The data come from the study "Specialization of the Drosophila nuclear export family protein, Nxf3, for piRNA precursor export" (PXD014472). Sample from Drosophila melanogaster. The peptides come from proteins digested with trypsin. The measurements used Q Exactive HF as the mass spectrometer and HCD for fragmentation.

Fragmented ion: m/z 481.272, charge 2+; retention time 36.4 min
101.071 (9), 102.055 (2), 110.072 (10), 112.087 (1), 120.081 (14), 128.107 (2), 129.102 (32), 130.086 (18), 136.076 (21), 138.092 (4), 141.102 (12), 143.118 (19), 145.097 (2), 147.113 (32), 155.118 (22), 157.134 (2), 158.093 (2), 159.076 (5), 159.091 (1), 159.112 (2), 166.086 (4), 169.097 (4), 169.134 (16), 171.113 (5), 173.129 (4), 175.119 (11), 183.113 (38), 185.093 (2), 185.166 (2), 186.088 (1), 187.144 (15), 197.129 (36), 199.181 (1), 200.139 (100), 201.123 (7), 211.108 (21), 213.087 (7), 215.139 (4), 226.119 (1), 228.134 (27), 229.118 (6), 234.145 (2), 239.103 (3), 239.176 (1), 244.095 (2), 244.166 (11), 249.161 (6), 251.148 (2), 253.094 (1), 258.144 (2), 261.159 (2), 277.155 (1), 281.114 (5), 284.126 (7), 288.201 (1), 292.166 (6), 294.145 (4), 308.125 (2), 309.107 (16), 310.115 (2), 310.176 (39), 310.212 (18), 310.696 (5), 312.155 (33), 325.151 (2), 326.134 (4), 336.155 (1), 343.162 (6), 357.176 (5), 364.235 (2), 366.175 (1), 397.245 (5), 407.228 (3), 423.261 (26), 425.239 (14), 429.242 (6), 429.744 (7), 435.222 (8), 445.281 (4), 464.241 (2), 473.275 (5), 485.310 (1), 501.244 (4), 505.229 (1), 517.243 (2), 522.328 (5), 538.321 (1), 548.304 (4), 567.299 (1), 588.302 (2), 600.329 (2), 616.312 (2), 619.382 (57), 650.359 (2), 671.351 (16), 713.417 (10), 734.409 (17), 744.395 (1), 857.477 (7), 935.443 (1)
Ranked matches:
1. NLDPVIYK, probability 99%
Formula: C45H72N10O13
Calculated monoisotopic mass: 960.5280 Da
Matched intensity: 61%
Backbone bonds with an ion: 6 of 7
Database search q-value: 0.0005
From protein: Innexin inx1 (ogre, P27716)
Measured neutral mass: 960.529 Da
Annotation:
y1	147.113
y2	310.176
y3	423.261
y4	522.328
y5	619.382
y6	734.409
b2	228.134
b3	343.162
y1-H2O	129.102
y1-NH3	130.086
y2-H2O	292.166
b2-NH3	211.108
b3-H2O	325.151
b3-NH3	326.134
a2	200.139
internal PV-CO	169.134
internal DP-CO	185.093
internal PV	197.129
internal LD-CO	201.123
internal DP	213.087
internal LD	229.118
internal IY-CO	249.161
internal IY	277.155
internal PVI	310.212
internal DPV	312.155
internal LDPV	425.239
internal PVIY	473.275
imm(Y)	136.076